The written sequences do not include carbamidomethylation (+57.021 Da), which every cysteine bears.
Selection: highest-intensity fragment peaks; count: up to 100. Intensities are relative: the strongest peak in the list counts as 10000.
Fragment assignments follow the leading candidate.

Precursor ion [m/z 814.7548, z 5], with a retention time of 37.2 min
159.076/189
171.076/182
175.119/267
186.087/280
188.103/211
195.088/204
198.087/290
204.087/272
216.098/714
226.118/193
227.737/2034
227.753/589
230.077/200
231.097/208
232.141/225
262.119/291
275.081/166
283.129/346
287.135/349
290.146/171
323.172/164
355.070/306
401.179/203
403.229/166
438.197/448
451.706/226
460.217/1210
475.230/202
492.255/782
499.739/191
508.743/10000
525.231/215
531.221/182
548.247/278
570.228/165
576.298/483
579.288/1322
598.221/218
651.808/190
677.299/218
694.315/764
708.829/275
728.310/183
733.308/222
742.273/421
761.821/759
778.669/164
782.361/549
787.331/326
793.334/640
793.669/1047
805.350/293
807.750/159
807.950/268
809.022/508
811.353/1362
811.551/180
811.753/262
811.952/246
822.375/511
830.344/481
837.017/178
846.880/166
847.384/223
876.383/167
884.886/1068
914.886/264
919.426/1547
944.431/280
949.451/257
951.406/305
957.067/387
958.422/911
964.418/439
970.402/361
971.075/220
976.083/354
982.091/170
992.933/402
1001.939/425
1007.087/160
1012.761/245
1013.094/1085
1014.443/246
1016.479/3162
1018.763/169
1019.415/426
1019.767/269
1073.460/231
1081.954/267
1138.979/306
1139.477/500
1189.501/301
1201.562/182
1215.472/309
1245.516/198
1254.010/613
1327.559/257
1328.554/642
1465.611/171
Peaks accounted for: y1 = 175.119 | y2 = 232.141 | y4 = 492.255 | y5 = 579.288 | y5(2+) = 290.146 | y6 = 694.315 | y7 = 822.375 | y8 = 919.426 | y8(2+) = 460.217 | y9 = 1016.479 | y9(2+) = 508.743 | y11 = 1201.562 | y12(2+) = 651.808 | y13(2+) = 708.829 | y14(2+) = 782.361 | y15(2+) = 846.880 | b2 = 230.077 | b6 = 598.221 | b8 = 742.273 | b13 = 1215.472 | b14 = 1328.554 | b15 = 1465.611 | b15(2+) = 733.308 | b16(2+) = 761.821 | b17(2+) = 811.353 | b18(2+) = 884.886 | b19(2+) = 958.422 | b20(2+) = 1001.939 | b21(2+) = 1081.954 | b22(2+) = 1138.979 | b23(2+) = 1189.501 | b23(3+) = 793.334 | b24(2+) = 1254.010 | b25(2+) = 1327.559 | b27(3+) = 957.067 | b28(3+) = 976.083 | b29(3+) = 1018.763 | y4-NH3 = 475.230 | y7-NH3 = 805.350 | y8-NH3(2+) = 451.706 | y9-H2O(2+) = 499.739 | b18-NH3(2+) = 876.383 | b20-H2O(2+) = 992.933 | b24-NH3(2+) = 1245.516 | a6 = 570.228 | internal TG = 159.076 | internal GQ = 186.087 | internal NT-CO = 188.103 | internal HG = 195.088 | internal NT-H2O = 198.087 | internal NT = 216.098 | internal QP = 226.118 | internal TE = 231.097 | internal FN = 262.119 | internal CN = 275.081 | internal TGQ = 287.135 | internal QPP = 323.172 | internal NTGQ = 401.179 | internal PPQD = 438.197 | internal PPQDS = 525.231 | b23(3+) 13C = 793.669 | y15(2+) 13C = 847.384 | b22(2+) 13C = 1139.477
Assignment: DNSGSHGSPTSGMLHGVFFSCNTEFNTGQPPQDSPYGR, 0.99
Formula: C172H249N51O61S2
Monoisotopic mass: 4068.7391 Da
Error: -0.4 ppm
Bonds covered: 27 of 37
Residues whose order the peaks leave open: D1-N2, S3-H6, G7-S8, P9-M13, P35-Y36

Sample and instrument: Protease for the digest: trypsin. Fragmentation | HCD.